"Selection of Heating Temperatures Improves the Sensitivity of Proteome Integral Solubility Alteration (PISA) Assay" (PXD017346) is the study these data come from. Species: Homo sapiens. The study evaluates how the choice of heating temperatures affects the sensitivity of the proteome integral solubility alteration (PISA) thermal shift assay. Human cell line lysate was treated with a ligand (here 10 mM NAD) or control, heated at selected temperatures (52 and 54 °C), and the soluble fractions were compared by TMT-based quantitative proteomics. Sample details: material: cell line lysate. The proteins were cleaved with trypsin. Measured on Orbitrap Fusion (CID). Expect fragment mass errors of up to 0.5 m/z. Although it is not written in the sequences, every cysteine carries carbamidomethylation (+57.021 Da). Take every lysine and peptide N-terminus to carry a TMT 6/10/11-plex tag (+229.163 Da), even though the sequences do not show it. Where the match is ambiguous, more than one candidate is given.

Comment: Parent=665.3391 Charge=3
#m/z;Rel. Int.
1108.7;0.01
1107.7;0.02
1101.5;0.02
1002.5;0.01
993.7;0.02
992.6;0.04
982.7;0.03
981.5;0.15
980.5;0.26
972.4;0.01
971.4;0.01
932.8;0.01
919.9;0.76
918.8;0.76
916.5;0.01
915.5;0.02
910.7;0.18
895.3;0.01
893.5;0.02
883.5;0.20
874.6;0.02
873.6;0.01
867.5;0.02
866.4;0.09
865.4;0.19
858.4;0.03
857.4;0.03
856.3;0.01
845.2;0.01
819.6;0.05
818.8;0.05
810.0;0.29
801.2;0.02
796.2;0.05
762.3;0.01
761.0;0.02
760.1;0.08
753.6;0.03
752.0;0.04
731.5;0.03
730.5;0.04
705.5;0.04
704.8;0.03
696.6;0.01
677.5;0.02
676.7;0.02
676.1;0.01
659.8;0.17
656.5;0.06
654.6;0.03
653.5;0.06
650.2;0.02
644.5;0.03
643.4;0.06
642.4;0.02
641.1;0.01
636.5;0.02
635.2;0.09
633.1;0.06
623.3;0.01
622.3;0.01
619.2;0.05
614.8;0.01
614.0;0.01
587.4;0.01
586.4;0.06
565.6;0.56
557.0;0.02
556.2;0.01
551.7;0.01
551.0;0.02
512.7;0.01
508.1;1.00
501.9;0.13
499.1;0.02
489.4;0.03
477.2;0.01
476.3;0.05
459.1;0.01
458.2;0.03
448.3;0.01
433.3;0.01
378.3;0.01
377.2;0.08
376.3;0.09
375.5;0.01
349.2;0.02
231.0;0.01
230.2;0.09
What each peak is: 376.3 y1 +K, 489.4 y2 +L, 586.4 y3 +P, 643.4 y4 +G, 730.5 y5 +S, 992.6 y7 +VY, 565.6 y8 2+ +D[+21.9819], 476.3 b2 +FV, 865.4 b5 +CND, 501.9 b6 2+ +D[+21.9819], 704.8 b10 2+, 753.6 b11 2+ +P, 810.0 b12 2+ +L, 458.2 b2-H2O, 349.2 a1, 477.2 b2 13C, 587.4 y3 13C, 644.5 y4 13C, 866.4 b5 13C, 993.7 y7 13C
Possible sequences:
1. FVCNDDVYSGPLK with a sodium ion in place of a proton (+21.982 Da); the site is not settled, probability 90%
Taxon: Homo sapiens | Neutral mass: 1992.995 Da